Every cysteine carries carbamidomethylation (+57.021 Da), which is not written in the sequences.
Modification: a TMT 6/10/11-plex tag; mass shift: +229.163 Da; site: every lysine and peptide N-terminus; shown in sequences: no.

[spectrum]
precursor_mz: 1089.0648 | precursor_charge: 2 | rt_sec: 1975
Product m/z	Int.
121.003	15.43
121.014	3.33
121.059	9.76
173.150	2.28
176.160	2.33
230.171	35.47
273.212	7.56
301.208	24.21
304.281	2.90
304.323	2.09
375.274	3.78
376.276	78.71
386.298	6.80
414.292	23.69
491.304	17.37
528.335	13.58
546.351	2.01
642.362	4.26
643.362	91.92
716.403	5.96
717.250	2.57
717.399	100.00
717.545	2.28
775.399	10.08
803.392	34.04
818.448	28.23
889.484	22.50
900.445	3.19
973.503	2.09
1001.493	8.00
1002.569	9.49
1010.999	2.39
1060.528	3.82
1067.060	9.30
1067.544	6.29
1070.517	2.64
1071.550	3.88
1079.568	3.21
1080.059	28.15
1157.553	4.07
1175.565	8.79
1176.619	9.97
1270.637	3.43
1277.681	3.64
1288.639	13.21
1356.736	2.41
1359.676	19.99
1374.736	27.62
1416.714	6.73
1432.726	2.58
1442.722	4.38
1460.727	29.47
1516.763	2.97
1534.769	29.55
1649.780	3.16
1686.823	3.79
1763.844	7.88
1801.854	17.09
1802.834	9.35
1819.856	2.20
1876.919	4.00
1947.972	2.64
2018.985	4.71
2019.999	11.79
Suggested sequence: AINDCPTSSLATPEDK
Confidence: very strong
PTMs: only the fixed ones
Chemical formula: C86[13C]8H155N21[15N]2O33S
Calculated monoisotopic mass: 2176.1087 Da
Order not shown by the fragments: P13-E14
Identified fragments: intact tag (230.17) | a1 (273.21) | b1 (301.21) | y1 (376.28) | a2 (386.30) | b2 (414.29) | y2 (491.30) | b3 (528.34) | b4 (643.36) | y4 (717.40) | a5 (775.40) | b5 (803.39) | y5 (818.45) | y6 (889.48) | b6 (900.45) | a7 (973.50) | b7 (1001.49) | y7 (1002.57) | b8-H2O (1070.52) | p-H2O^2 (1080.06) | b9-H2O (1157.55) | b9 (1175.57) | b10-H2O (1270.64) | y10 (1277.68) | b10 (1288.64) | b11 (1359.68) | y11 (1374.74) | a12 (1432.73) | b12-H2O (1442.72) | b12 (1460.73) | y12-H2O (1516.76) | y12 (1534.77) | y13 (1649.78) | b14 (1686.82) | y14 (1763.84) | b15 (1801.85) | y15 (1876.92)

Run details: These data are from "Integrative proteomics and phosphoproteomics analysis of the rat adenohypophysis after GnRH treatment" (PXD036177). Material from Rattus norvegicus was analysed. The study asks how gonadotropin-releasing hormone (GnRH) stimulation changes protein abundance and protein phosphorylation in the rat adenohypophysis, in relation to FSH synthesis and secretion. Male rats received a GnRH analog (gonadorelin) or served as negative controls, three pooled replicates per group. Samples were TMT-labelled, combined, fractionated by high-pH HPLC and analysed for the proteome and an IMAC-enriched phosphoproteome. Proteolysis was carried out with trypsin. These are HCD spectra acquired on Q Exactive HF.